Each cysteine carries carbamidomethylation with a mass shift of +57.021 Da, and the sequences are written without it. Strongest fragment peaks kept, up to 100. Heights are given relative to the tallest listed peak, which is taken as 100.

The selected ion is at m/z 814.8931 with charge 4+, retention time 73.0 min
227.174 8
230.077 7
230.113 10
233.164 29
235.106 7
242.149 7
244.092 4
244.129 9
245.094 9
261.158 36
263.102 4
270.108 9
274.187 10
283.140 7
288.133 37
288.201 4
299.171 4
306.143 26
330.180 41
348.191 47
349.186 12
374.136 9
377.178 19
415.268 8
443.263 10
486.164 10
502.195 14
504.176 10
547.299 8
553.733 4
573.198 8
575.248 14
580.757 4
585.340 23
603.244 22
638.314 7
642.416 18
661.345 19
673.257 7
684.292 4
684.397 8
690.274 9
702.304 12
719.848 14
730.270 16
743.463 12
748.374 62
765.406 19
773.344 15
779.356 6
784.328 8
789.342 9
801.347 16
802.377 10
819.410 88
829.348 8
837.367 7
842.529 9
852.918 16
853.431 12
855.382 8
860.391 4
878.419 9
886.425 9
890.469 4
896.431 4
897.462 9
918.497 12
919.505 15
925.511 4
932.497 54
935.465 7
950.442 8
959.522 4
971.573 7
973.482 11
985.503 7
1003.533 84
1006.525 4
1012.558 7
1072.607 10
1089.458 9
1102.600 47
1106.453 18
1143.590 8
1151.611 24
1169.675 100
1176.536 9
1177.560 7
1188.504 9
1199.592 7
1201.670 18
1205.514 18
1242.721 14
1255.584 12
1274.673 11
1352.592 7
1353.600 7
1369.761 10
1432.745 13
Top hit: ASFAPM[Oxidation]EQGNGVFLSPDGSM[Oxidation]VVAIASNCLVR (99%)
PTMs: oxidation on M6 and oxidation on M20
Matched intensity: 42%
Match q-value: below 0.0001
Organism: Phaeodactylum tricornutum
Ions assigned:
274.19	y2
547.30	y4
661.35	y5
748.37	y6
819.41	y7
932.50	y8
1003.53	y9
1102.60	y10
1201.67	y11
852.92	y16(2+)
896.43	y17(2+)
306.14	b3
377.18	b4
1106.45	b11
1205.51	b12
1352.59	b13
802.38	y7-NH3
288.13	b3-H2O
1188.50	b12-NH3
349.19	a4
270.11	int. PDG
374.14	int. PM[Oxidation]E
502.20	int. PM[Oxidation]EQ
504.18	int. PDGSM[Oxidation]
603.24	int. PDGSM[Oxidation]V
673.26	int. PM[Oxidation]EQGN
1353.60	b13 M+1
Another precursor seems to contribute: LFSLPTEVTPLTALK, 2+, precursor 815.48. Ions: b2 261.16, b3 348.19, y6 642.42, y7 743.46, y8 842.53, y9 971.57, y11 1169.68

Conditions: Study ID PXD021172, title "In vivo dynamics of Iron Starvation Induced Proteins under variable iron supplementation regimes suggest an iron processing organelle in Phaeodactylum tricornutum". organism=Phaeodactylum tricornutum. Sample details: material: cells. Digestion protease: trypsin. MS/MS acquired on Q Exactive Plus.